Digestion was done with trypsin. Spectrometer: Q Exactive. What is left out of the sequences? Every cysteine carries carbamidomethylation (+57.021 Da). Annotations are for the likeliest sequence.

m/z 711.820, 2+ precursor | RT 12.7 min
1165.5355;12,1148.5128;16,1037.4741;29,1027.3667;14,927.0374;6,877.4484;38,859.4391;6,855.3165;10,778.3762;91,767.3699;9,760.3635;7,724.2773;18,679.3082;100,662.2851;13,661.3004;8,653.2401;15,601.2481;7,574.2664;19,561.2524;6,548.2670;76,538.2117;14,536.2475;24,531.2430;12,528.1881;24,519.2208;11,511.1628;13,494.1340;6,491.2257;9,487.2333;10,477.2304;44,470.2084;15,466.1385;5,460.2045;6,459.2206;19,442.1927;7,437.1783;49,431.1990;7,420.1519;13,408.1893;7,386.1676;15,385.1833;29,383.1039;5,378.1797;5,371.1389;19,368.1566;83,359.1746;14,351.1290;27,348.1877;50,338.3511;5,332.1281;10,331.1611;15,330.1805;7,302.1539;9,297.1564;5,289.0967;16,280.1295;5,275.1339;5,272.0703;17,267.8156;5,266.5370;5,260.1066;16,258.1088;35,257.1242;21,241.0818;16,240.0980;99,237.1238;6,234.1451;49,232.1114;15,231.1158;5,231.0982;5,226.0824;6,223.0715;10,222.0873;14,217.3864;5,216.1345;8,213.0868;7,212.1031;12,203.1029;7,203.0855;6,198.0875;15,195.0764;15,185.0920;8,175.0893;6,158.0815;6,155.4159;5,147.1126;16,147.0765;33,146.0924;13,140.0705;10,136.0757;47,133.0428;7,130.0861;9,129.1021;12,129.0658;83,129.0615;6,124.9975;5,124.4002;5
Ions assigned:
- y6, 679.3082
- b2-H2O, 240.0980
- y7, 778.3762
- b3-H2O, 368.1566
- y5, 548.2670
- y3, 348.1877
- y2, 234.1451
- y4, 477.2304
- y8, 877.4484
- b2, 258.1088
- y9, 1037.4741
- b4-H2O, 528.1881
- int. QQ, 257.1242
- y4-H2O, 459.2206
- y10-H2O++, 574.2664
- b2-NH3, 241.0818
- int. QC, 289.0967
- y10-NH3, 1148.5128
- y1, 147.1126
- int. CV, 260.1066
- b3, 386.1676
- y3-NH3, 331.1611
- int. CV-CO, 232.1114
- int. CVV, 359.1746
- y6-NH3, 662.2851
- y1-H2O, 129.1021
- y5-NH3, 531.2430
- y10, 1165.5355
- int. QCVV, 487.2333
- int. MAE, 332.1281
- y1-NH3, 130.0861
- int. VMA, 302.1539
- y6-H2O, 661.3004
- y2-H2O, 216.1345
- y3-H2O, 330.1805
- imm. C(cam), 133.0428
- y7-H2O, 760.3635
- int. VMAE, 431.1990
- int. MA-CO, 175.0893
- y4-NH3, 460.2045
- int. MA, 203.0855
- y8-H2O, 859.4391
- int. VM, 231.1158
Matches:
#1 EQQCVVMAENSK	99%
Share of listed intensity explained: 60%
Precursor neutral mass: 1421.625 Da